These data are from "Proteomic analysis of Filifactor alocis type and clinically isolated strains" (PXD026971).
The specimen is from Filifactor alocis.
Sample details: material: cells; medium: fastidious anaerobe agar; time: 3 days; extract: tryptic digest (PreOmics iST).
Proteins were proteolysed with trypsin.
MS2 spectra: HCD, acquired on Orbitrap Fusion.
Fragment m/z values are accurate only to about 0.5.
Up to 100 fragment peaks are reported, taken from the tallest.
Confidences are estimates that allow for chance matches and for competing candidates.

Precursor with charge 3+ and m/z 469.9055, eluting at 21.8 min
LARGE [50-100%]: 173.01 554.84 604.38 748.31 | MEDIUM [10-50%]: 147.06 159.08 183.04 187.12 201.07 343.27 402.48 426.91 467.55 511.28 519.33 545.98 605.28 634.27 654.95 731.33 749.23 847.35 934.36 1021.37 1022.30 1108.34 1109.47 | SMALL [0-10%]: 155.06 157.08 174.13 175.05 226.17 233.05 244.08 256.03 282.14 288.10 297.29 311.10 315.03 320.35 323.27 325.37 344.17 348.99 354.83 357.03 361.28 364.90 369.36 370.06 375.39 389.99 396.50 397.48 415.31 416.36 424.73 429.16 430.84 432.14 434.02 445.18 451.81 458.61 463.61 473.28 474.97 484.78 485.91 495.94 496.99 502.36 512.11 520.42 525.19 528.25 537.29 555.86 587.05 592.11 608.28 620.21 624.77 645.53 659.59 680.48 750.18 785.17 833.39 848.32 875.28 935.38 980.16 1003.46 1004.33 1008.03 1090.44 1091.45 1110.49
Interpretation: VTVSSSVNDSREK
ID confidence: 99%
PTMs: none
Molecular formula: C56H98N18O24
Calculated mass: 1406.7001 Da
Precursor error: -3.9 ppm
Explained intensity: 60%
Bond coverage: 11 of 12
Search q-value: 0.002
Identified fragments: 147.06 y1, 173.01 a2, 183.04 b2-H2O, 201.07 b2, 282.14 b3-H2O, 432.14 y3, 445.18 b9(2+), 467.55 y8(2+), 511.28 y9(2+), 519.33 y4, 520.42 y4 isotope, 554.84 y10(2+), 604.38 y11(2+), 634.27 y5, 654.95 y12(2+), 731.33 y6-NH3, 748.31 y6, 749.23 y6 isotope, 847.35 y7, 848.32 y7 isotope, 934.36 y8, 935.38 y8 isotope, 1021.37 y9, 1022.30 y9 isotope, 1108.34 y10, 1109.47 y10 isotope